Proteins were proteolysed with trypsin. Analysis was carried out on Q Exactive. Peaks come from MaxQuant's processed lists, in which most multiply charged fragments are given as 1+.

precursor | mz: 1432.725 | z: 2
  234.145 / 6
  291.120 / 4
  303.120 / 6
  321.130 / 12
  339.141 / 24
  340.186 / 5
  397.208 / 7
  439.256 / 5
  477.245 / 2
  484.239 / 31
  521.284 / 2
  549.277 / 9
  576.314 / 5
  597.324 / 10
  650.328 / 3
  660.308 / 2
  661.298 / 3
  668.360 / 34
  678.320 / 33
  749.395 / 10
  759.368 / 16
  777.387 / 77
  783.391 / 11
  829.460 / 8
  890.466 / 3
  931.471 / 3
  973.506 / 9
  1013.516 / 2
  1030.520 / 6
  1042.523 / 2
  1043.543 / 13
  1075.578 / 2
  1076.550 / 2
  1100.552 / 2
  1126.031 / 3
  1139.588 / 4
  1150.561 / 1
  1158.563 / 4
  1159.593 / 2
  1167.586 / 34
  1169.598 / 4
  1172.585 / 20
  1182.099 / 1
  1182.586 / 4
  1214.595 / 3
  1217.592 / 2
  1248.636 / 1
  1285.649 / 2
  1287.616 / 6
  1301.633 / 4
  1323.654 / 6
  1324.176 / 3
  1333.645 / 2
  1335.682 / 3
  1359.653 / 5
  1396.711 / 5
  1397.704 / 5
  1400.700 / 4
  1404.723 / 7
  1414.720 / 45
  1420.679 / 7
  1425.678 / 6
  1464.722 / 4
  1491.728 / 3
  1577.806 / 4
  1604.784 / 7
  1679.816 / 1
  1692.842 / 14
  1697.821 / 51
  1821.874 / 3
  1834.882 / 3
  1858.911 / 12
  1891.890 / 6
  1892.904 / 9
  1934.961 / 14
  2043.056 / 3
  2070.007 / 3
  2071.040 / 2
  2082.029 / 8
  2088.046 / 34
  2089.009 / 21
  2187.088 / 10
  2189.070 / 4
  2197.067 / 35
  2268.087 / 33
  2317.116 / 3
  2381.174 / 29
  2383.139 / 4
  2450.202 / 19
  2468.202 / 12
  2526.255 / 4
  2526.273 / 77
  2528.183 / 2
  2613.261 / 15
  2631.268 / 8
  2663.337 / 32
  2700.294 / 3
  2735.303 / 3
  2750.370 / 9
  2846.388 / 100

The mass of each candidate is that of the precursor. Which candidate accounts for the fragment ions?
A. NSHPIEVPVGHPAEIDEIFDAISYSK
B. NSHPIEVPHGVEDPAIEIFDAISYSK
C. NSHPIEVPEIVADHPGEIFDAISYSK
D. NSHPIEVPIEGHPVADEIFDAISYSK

Choose A, NSHPIEVPVGHPAEIDEIFDAISYSK.

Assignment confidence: strong
Marked peaks:
- 234.145: y2
- 321.130: b3-H2O
- 339.141: b3
- 340.186: internal-PIE
- 397.208: y3
- 439.256: internal-PIEV
- 477.245: internal-HPIE
- 484.239: y4
- 521.284: a5
- 549.277: b5
- 597.324: y5
- 650.328: a6
- 660.308: b6-H2O
- 661.298: b6-NH3
- 668.360: y6
- 678.320: b6
- 749.395: a7
- 777.387: b7
- 783.391: y7
- 973.506: b9
- 1013.516: b10-NH3
- 1030.520: b10
- 1043.543: y9
- 1126.031: b21-NH3^2+
- 1139.588: a11
- 1150.561: b11-NH3
- 1158.563: y21^2+
- 1167.586: b11
- 1172.585: y10
- 1182.099: b22-H2O^2+
- 1182.586: b22-NH3^2+
- 1287.616: y11
- 1323.654: y24-NH3^2+
- 1335.682: b13
- 1359.653: b25^2+
- 1400.700: y12
- 1464.722: b14
- 1577.806: b15
- 1679.816: y15-H2O
- 1692.842: b16
- 1697.821: y15
- 1821.874: b17
- 1834.882: y16
- 1891.890: y17
- 1892.904: y17 M+1
- 1934.961: b18
- 2070.007: y19-H2O
- 2082.029: b19
- 2088.046: y19
- 2187.088: y20
- 2197.067: b20
- 2268.087: b21
- 2381.174: b22
- 2450.202: b23-H2O
- 2468.202: b23
- 2526.273: y23
- 2613.261: b24-H2O
- 2631.268: b24
- 2663.337: y24
- 2700.294: b25-H2O
- 2750.370: y25